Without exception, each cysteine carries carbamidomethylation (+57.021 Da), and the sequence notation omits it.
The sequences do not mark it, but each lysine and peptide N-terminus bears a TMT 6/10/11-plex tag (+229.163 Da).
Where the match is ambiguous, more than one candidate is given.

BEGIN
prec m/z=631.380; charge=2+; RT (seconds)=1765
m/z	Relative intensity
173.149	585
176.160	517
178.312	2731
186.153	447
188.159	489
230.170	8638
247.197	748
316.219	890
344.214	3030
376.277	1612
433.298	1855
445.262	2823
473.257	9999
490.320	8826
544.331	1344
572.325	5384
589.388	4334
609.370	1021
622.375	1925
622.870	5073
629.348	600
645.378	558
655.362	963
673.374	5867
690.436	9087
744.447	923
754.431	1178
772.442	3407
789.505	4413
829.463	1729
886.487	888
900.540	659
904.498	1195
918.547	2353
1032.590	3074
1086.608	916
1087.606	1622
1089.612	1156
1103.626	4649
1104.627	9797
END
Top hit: NEVTVGGK
Estimated probability: 99%
Mods: only the fixed ones
Chemical formula: C49[13C]8H98N12[15N]2O17
Monoisotopic mass: 1260.7443 Da
Matched intensity: 75%
Cleavage: one end was not made by the enzyme
Peak annotations:
- 376.277: y1
- 433.298: y2
- 490.320: y3
- 589.388: y4
- 690.436: y5
- 789.505: y6
- 918.547: y7
- 344.214: b1
- 473.257: b2
- 572.325: b3
- 673.374: b4
- 772.442: b5
- 829.463: b6
- 886.487: b7
- 900.540: y7-H2O
- 655.362: b4-H2O
- 754.431: b5-H2O
- 316.219: a1
- 445.262: a2
- 544.331: a3
- 645.378: a4
- 744.447: a5
- 622.375: precursor-H2O++
- 622.870: precursor-NH3++
- 230.170: intact tag

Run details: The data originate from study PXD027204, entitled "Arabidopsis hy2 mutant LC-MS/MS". The sample derives from Arabidopsis thaliana. Sample details: strain: Col-4; material: seedlings; genotype: wild type; medium: half-strength Murashige and Skoog, 1% sucrose, agar; fraction: 5. Enzyme used for proteolysis: trypsin. MS2 spectra: HCD, acquired on Orbitrap Fusion Lumos.